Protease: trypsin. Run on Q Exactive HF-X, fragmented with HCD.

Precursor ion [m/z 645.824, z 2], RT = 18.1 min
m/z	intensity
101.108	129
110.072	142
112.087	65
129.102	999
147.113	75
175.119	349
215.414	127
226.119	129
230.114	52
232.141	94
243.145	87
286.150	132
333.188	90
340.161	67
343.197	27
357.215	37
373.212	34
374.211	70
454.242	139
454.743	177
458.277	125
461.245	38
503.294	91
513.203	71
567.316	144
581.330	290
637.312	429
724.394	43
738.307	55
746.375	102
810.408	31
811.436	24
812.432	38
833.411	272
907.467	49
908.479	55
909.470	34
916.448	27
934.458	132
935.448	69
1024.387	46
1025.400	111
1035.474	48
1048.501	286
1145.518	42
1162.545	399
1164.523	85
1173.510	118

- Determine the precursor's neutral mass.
  1289.633 Da, the result of (m/z minus 1.00728) times 2.

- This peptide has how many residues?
  Residue count: 12.

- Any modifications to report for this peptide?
  No, nothing to report.

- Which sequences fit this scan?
  KNNTSENGLTGR
Assignment confidence: 0.99

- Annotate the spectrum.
  y1 (175.119); y2 (232.141); y3 (333.188); y5 (503.294); y7 (746.375); y8 (833.411); y9 (934.458); y10 (1048.501); y11 (1162.545); b2 (243.145); y9-H2O (916.448); y11-NH3 (1145.518); b2-NH3 (226.119); b3-NH3 (340.161); a1 (101.108); precursor-NH3²⁺ (637.312); immonium R-NH3 (112.087)

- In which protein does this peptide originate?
  General transcription factor 3C polypeptide 1 (Gtf3c1, Q8K284), residues 1138 to 1149.

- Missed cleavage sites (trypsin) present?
  The count is 1, after K1.

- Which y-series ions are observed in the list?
  y1, y2, y3, y5, y7, y8, y9, y10 and y11.